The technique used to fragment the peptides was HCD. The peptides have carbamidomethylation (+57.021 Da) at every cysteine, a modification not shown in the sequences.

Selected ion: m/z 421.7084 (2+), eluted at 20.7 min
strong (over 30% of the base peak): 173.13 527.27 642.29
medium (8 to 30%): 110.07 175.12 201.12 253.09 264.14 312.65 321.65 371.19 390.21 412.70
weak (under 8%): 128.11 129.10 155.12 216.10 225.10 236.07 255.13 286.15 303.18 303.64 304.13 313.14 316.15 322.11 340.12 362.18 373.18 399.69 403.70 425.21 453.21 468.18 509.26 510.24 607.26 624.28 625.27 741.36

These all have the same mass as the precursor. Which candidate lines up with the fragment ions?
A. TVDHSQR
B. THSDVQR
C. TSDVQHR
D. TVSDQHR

Choice A, TVDHSQR. A count of matched b and y ions gives 12 for A, 4 for B, 3 for C and 6 for D.

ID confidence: 99%
Fragment matches: 175.12 is y1; 303.18 is y2; 390.21 is y3; 527.27 is y4; 264.14 is y4 2+; 642.29 is y5; 321.65 is y5 2+; 741.36 is y6; 371.19 is y6 2+; 201.12 is b2; 316.15 is b3; 453.21 is b4; 286.15 is y2-NH3; 373.18 is y3-NH3; 509.26 is y4-H2O; 510.24 is y4-NH3; 255.13 is y4-H2O 2+; 624.28 is y5-H2O; 625.27 is y5-NH3; 312.65 is y5-H2O 2+; 362.18 is y6-H2O 2+; 173.13 is a2; 425.21 is a4; 412.70 is precursor-H2O 2+; 216.10 is int(SQ); 225.10 is int(HS); 253.09 is int(DH); 322.11 is int(DHS-H2O); 340.12 is int(DHS); 468.18 is int(DHSQ); 110.07 is immonium H